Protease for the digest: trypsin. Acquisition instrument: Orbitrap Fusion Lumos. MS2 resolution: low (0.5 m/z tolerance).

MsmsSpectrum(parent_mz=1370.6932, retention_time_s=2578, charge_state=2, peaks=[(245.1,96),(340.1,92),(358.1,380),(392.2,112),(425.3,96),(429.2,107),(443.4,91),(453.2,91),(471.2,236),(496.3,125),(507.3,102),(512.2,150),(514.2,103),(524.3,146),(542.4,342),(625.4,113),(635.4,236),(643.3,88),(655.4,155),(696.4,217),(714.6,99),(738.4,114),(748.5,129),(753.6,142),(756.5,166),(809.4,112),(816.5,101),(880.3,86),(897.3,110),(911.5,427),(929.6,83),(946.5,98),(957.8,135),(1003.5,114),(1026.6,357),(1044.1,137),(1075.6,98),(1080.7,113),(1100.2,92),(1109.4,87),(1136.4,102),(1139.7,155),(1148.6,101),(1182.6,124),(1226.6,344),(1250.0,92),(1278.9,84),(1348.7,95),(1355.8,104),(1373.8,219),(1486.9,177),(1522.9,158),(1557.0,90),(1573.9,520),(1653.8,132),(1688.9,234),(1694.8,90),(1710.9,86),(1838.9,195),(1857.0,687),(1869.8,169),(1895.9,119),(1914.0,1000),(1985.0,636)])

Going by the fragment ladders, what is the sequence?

The precursor is at m/z 1370.6932, its charge is 2+, and its neutral mass is 2739.372 Da.

Stepping through the y ions from the C-terminus, beginning from water plus a proton (19.018):
y(n) 392.2: +373.2 = an unresolved gap
y(n) 507.3: +115.1 = D
y(n) 635.4: +128.1 = K/Q
y(n) 748.5: +113.1 = L/I
y(n) 911.5: +163.0 = Y
y(n) 1026.6: +115.1 = D
y(n) 1139.7: +113.1 = L/I
y(n) 1226.6: +86.9 = S
y(n) 1373.8: +147.2 = F
y(n) 1573.9: +200.1 = a gap consistent with A + E, or L/I + S, or T + V
y(n) 1688.9: +115.0 = D
y(n) 1857.0: +168.1 = a gap consistent with A + P
y(n) 1914.0: +57.0 = G
y(n) 1985.0: +71.0 = A
Last y ion to MH+: 755.4 = an unresolved gap

The b ladder begins at 1.007 (a proton) and is read from the N-terminus:
b2 245.1: +244.1 = a gap consistent with D + E, or F + P, or L/I + M, or M(+15.99) + P
b3 358.1: +113.0 = L/I
b4 471.2: +113.1 = L/I
b5 542.4: +71.2 = A
b6 655.4: +113.0 = L/I
b7 756.5: +101.1 = T

These steps get as far as (244.1 Da)LLALTAG(168.1 Da)D(200.1 Da)FSLDYL(K/Q)D(373.2 Da), leaving the gaps open. I and L are not distinguished.

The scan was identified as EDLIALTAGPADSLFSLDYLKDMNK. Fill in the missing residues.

The gap of 244.1 is ED, calculated 244.070.
The gap of 168.1 is PA, calculated 168.090.
The gap of 200.1 is SL, calculated 200.116.
The gap of 373.2 is MNK, calculated 373.178.
The peptide's calculated mass is 2739.368 Da.

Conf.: high
Explained peaks: 392.2 y3 | 507.3 y4 | 635.4 y5 | 748.5 y6 | 911.5 y7 | 1026.6 y8 | 1139.7 y9 | 1226.6 y10 | 1373.8 y11 | 1573.9 y13 | 1688.9 y14 | 1857.0 y16 | 1914.0 y17 | 957.8 y17 2+ | 1985.0 y18 | 1100.2 y20 2+ | 245.1 b2 | 358.1 b3 | 471.2 b4 | 542.4 b5 | 655.4 b6 | 756.5 b7 | 1355.8 y11-H2O | 1838.9 y16-H2O | 1895.9 y17-H2O | 453.2 b4-H2O | 524.3 b5-H2O | 738.4 b7-H2O | 809.4 b8-H2O | 443.4 a4